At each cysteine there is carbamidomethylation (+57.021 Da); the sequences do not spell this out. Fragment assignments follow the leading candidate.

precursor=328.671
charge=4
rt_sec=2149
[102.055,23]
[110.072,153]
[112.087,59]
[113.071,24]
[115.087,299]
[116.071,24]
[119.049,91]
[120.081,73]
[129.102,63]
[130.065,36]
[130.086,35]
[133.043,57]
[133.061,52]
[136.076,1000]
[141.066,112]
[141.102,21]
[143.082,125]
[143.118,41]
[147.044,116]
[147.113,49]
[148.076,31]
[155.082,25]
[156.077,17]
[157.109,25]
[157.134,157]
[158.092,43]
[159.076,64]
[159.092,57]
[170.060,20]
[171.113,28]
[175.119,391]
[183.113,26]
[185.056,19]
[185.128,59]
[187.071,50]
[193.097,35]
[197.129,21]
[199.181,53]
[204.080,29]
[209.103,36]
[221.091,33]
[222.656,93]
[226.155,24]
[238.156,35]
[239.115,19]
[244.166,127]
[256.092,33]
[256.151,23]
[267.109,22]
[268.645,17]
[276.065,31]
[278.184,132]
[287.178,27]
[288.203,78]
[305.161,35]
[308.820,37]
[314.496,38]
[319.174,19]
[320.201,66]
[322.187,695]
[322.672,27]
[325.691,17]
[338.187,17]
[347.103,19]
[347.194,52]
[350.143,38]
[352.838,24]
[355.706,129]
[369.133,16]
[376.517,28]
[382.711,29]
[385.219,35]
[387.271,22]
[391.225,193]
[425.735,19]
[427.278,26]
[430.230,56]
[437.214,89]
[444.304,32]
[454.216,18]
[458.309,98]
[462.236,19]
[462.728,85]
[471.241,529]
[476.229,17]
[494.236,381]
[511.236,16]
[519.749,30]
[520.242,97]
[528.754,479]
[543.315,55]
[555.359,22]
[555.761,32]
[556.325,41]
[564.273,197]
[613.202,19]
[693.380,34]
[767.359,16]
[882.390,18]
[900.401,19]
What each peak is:
m/z 471.241: y_7++
m/z 528.754: y_8++
m/z 175.119: y_1
m/z 564.273: y_9++
m/z 391.225: y_6++
m/z 157.134: a_2
m/z 110.072: H immonium
m/z 355.706: y_5++
m/z 520.242: y_8-NH3++
m/z 222.656: y_3++
m/z 462.728: y_7-NH3++
m/z 112.087: R-NH3 immonium
m/z 185.128: b_2
m/z 133.043: C(cam) immonium
m/z 347.194: y_5-NH3++
m/z 158.092: y_1-NH3
m/z 556.325: y_4-NH3
m/z 314.496: y_7+++
m/z 238.156: b_3-H2O
m/z 693.380: y_5-NH3
m/z 555.761: y_9-NH3++
m/z 444.304: y_3
m/z 519.749: y_8-H2O++
m/z 382.711: y_6-NH3++
m/z 376.517: y_9+++
m/z 287.178: y_4++
m/z 427.278: y_3-NH3
m/z 157.109: y_1-H2O
m/z 352.838: y_8+++
m/z 102.055: E immonium
m/z 347.103: ADC internal
m/z 462.236: y_7-H2O++
m/z 369.133: CAH internal
Peptide: LAADCAHELRR
Probability: 99%
Competing matches: n/a
PTMs: only the fixed ones
Chemical formula: C53H90N20O17S
Theoretical neutral mass: 1310.6514 Da
Explained intensity: 39%
Backbone bonds with an ion: 8 of 10
From protein: Dehydrogenase/reductase SDR family member 1 (DHRS1, Q96LJ7)
Protein positions: 173-183
Neutral mass: 1310.655 Da

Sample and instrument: The sample derives from Homo sapiens. Experimental condition: material: colorectal tissue, microdissected cells (FFPE); clinical group: normal mucosa. The peptides come from proteins digested with trypsin. Fragmentation used: HCD.